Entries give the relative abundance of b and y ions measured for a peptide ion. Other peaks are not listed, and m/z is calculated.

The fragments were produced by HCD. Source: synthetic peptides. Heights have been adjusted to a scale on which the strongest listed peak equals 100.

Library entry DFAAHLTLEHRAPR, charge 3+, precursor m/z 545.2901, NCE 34
Mz 175.119 Int 32 "y1", Mz 250.159 Int 1 "y4^2+", Mz 263.103 Int 69 "b2"
Mz 272.172 Int 6 "y2", Mz 318.688 Int 76 "y5^2+", Mz 334.140 Int 40 "b3"
Mz 343.209 Int 8 "y3", Mz 383.209 Int 4 "y6^2+", Mz 405.177 Int 5 "b4"
Mz 439.751 Int 8 "y7^2+", Mz 490.275 Int 55 "y8^2+", Mz 542.236 Int 8 "b5"
Mz 546.817 Int 100 "y9^2+", Mz 615.347 Int 86 "y10^2+", Mz 636.369 Int 6 "y5"
Mz 650.865 Int 67 "y11^2+", Mz 655.320 Int 4 "b6", Mz 686.384 Int 69 "y12^2+"
Mz 730.376 Int 2 "b13^2+", Mz 759.918 Int 1 "y13^2+", Mz 765.411 Int 3 "y6"
Mz 979.543 Int 2 "y8", Mz 998.494 Int 2 "b9"

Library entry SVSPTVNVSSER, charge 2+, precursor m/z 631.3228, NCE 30
Mz 175.119 Int 6 "y1", Mz 187.108 Int 42 "b2", Mz 274.140 Int 18 "b3"
Mz 391.194 Int 6 "y3", Mz 478.226 Int 30 "y4", Mz 494.757 Int 100 "y9^2+"
Mz 538.273 Int 60 "y10^2+", Mz 577.294 Int 14 "y5", Mz 691.337 Int 64 "y6"
Mz 790.405 Int 34 "y7", Mz 891.453 Int 32 "y8", Mz 988.506 Int 68 "y9"
Mz 1075.538 Int 51 "y10"

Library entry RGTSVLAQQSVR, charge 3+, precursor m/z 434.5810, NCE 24
Mz 175.119 Int 8 "y1", Mz 245.143 Int 2 "y4^2+", Mz 274.187 Int 3 "y2"
Mz 307.685 Int 10 "b6^2+", Mz 309.172 Int 7 "y5^2+", Mz 343.203 Int 11 "b7^2+"
Mz 344.690 Int 5 "y6^2+", Mz 361.219 Int 25 "y3", Mz 401.233 Int 4 "y7^2+"
Mz 402.210 Int 13 "b4", Mz 407.233 Int 1 "b8^2+", Mz 471.262 Int 6 "b9^2+"
Mz 489.278 Int 53 "y4", Mz 501.278 Int 100 "b5", Mz 614.362 Int 79 "b6"
Mz 617.337 Int 51 "y5", Mz 685.399 Int 25 "b7", Mz 688.374 Int 50 "y6"
Mz 801.458 Int 8 "y7", Mz 813.458 Int 6 "b8"

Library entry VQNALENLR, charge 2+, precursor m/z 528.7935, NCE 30
Mz 175.119 Int 7 "y1", Mz 228.134 Int 38 "b2", Mz 288.203 Int 3 "y2"
Mz 342.177 Int 7 "b3", Mz 402.246 Int 11 "y3", Mz 413.214 Int 5 "b4"
Mz 479.259 Int 3 "y8^2+", Mz 531.289 Int 24 "y4", Mz 644.373 Int 29 "y5"
Mz 715.410 Int 24 "y6", Mz 829.453 Int 100 "y7", Mz 957.511 Int 3 "y8"

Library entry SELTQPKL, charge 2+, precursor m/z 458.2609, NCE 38
Mz 132.102 Int 2 "y1", Mz 217.082 Int 57 "b2", Mz 260.197 Int 24 "y2"
Mz 330.166 Int 3 "b3", Mz 357.250 Int 100 "y3", Mz 431.214 Int 2 "b4"
Mz 485.308 Int 3 "y4", Mz 586.356 Int 12 "y5", Mz 699.440 Int 13 "y6"

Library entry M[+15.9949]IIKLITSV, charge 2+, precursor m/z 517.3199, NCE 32
Mz 118.086 Int 42 "y1", Mz 205.118 Int 100 "y2", Mz 261.127 Int 35 "b2"
Mz 306.166 Int 17 "y3", Mz 308.199 Int 2 "b5^2+", Mz 364.741 Int 2 "b6^2+"
Mz 374.211 Int 46 "b3", Mz 415.264 Int 6 "b7^2+", Mz 419.250 Int 3 "y4"
Mz 458.780 Int 3 "b8^2+", Mz 502.306 Int 10 "b4", Mz 532.334 Int 3 "y5"
Mz 615.390 Int 34 "b5", Mz 660.429 Int 16 "y6", Mz 728.474 Int 26 "b6"
Mz 773.513 Int 27 "y7", Mz 829.522 Int 13 "b7", Mz 886.597 Int 2 "y8"
Mz 916.554 Int 5 "b8"

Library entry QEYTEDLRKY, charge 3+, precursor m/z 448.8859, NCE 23
Mz 182.081 Int 7 "y1", Mz 258.108 Int 4 "b2", Mz 290.184 Int 45 "y4^2+"
Mz 347.698 Int 11 "y5^2+", Mz 412.219 Int 23 "y6^2+", Mz 421.172 Int 1 "b3"
Mz 462.743 Int 84 "y7^2+", Mz 466.277 Int 2 "y3", Mz 544.275 Int 100 "y8^2+"
Mz 579.361 Int 3 "y4", Mz 582.288 Int 9 "b9^2+", Mz 608.796 Int 11 "y9^2+"
Mz 694.388 Int 6 "y5", Mz 766.289 Int 2 "b6", Mz 823.431 Int 5 "y6"
Mz 924.479 Int 2 "y7"